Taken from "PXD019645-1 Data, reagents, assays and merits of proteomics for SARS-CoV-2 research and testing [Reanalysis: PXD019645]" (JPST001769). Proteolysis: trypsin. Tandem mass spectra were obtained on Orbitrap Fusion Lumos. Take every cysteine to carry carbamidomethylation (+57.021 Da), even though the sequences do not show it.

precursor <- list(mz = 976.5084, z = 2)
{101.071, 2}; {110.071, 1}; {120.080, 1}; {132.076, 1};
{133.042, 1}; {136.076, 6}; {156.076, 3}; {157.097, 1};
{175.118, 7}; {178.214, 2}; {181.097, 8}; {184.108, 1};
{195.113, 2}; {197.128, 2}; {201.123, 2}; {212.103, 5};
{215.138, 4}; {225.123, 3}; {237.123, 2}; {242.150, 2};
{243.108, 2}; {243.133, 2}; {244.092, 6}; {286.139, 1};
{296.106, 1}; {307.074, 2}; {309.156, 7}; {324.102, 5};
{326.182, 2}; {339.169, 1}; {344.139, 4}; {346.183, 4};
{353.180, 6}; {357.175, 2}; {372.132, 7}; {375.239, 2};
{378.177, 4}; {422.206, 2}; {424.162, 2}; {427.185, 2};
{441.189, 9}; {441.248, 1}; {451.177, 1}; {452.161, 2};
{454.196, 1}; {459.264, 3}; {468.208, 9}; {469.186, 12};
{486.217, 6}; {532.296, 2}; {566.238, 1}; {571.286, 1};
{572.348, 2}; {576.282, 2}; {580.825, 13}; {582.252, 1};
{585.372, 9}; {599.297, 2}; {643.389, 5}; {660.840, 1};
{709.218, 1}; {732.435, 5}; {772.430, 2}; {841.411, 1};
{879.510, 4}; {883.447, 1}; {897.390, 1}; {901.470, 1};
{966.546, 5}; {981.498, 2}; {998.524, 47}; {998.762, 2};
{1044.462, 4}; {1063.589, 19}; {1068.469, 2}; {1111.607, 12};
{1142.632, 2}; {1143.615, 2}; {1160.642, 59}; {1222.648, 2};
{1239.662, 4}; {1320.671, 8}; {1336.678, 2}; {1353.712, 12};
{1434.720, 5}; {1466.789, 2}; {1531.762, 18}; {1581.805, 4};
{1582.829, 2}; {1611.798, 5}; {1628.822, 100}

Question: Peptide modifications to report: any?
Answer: No modification to report.

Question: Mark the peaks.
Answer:
ion	m/z
y(1)+	175.118
y(3)+	346.183
y(4)+	459.264
y(5)+	572.348
y(6)+	643.389
y(7)+	772.430
y(8)+	901.470
y(9)+	998.524
y(10)+	1111.607
y(11)+	1239.662
y(12)+	1353.712
y(13)+	1466.789
y(14)+	1581.805
b(2)+	243.133
b(4)+	486.217
b(5)+	599.297
b(7)+	841.411
y(9)-NH3+	981.498
y(11)-NH3+	1222.648
y(12)-NH3+	1336.678
b(2)-H2O+	225.123
b(3)-H2O+	353.180
b(4)-H2O+	468.208
b(4)-NH3+	469.186
a(2)+	215.138
internal-IQD	357.175
imm(Q)	101.071

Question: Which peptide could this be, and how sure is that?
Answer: EIQDINQLPEEALLGNR
Estimated confidence: 99%
Likely interfering peptide: YCPPNCPPSFFPITVR [z=2] - b(2)+ 324.102, y(5)+ 585.372, y(6)+ 732.435, y(7)+ 879.510, y(9)+ 1063.589, y(10)+ 1160.642, y(11)+ 1320.671, y(12)+ 1434.720, y(13)+ 1531.762, y(14)+ 1628.822